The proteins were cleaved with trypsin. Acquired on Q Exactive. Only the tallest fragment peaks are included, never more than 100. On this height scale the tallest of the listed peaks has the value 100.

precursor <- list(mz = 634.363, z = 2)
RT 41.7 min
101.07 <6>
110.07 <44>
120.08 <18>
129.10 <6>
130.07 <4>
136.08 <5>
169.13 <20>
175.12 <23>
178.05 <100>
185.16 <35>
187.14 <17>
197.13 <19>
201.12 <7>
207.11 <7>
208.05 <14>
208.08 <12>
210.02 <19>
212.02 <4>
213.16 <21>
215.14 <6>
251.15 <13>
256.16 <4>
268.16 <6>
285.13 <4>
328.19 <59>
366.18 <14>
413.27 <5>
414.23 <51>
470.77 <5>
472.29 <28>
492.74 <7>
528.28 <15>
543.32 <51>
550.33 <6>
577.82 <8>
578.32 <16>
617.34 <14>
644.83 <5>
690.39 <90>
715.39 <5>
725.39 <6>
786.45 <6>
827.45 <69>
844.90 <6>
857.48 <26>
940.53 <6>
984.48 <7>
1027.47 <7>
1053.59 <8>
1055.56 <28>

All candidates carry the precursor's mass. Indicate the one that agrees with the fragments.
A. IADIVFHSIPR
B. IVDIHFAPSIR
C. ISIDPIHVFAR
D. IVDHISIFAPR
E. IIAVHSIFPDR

Option B: IVDIHFAPSIR.

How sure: confident, 99%
Peak annotations:
110.07	imm H
120.08	imm F
175.12	y1+
185.16	a2+
201.12	internal-SI
213.16	b2+
251.15	internal-IH
285.13	internal-HF
328.19	b3+
366.18	internal-DIH
414.23	y7++
470.77	y8++
472.29	y4+
528.28	y9++
543.32	y5+
577.82	y10++
690.39	y6+
725.39	b6+
827.45	y7+
940.53	y8+
1055.56	y9+